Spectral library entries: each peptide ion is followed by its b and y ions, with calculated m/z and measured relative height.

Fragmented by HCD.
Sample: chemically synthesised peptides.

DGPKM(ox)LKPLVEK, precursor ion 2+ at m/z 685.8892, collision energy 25
147.113 : 6 y1,
270.108 : 2 b3,
276.155 : 9 y2,
375.224 : 4 y3,
545.239 : 2 b5,
548.315 : 4 b10 2+,
585.361 : 12 y5,
599.865 : 8 y10 2+,
612.836 : 12 b11 2+,
628.376 : 100 y11 2+,
658.323 : 4 b6,
713.456 : 5 y6,
786.418 : 7 b7,
826.540 : 4 y7,
973.575 : 6 y8,
996.555 : 3 b9,
1095.623 : 7 b10,
1224.666 : 2 b11

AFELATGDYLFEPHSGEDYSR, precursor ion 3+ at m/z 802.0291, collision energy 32
175.119 : 7 y1,
219.113 : 65 b2,
262.151 : 3 y2,
348.155 : 46 b3,
425.214 : 20 y3,
461.239 : 9 b4,
475.702 : 8 y8 2+,
524.228 : 27 y9 2+,
540.241 : 5 y4,
588.749 : 2 y10 2+,
662.284 : 8 y11 2+,
718.826 : 7 y12 2+,
726.305 : 11 y6,
800.357 : 13 y13 2+,
813.337 : 20 y7,
857.871 : 3 y14 2+,
886.382 : 10 y15 2+,
936.905 : 13 y16 2+,
950.396 : 9 y8,
972.424 : 11 y17 2+,
1028.966 : 4 y18 2+,
1047.449 : 100 y9,
1093.487 : 2 y19 2+,
1176.492 : 21 y10,
1323.560 : 26 y11,
1436.644 : 9 y12,
1599.707 : 2 y13

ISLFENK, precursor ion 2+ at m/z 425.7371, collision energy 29
147.113 : 4 y1,
201.123 : 29 b2,
261.156 : 48 y2,
314.207 : 1 b3,
325.679 : 2 y5 2+,
390.198 : 21 y3,
537.267 : 45 y4,
650.351 : 44 y5,
737.383 : 100 y6

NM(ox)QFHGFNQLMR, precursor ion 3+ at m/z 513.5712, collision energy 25
175.119 : 20 y1,
210.125 : 5 y3 2+,
262.086 : 46 b2,
274.155 : 5 y4 2+,
306.159 : 58 y2,
331.176 : 13 y5 2+,
337.639 : 16 b5 2+,
366.150 : 9 b6 2+,
390.144 : 6 b3,
419.243 : 76 y3,
433.221 : 3 y7 2+,
439.684 : 6 b7 2+,
496.706 : 10 b8 2+,
501.751 : 45 y8 2+,
537.213 : 4 b4,
547.302 : 40 y4,
560.735 : 14 b9 2+,
575.285 : 98 y9 2+,
617.277 : 4 b10 2+,
639.314 : 100 y10 2+,
661.345 : 52 y5,
674.271 : 3 b5,
712.832 : 82 y11 2+,
808.413 : 10 y6,
865.435 : 42 y7,
878.361 : 4 b7,
992.404 : 4 b8,
1002.494 : 7 y8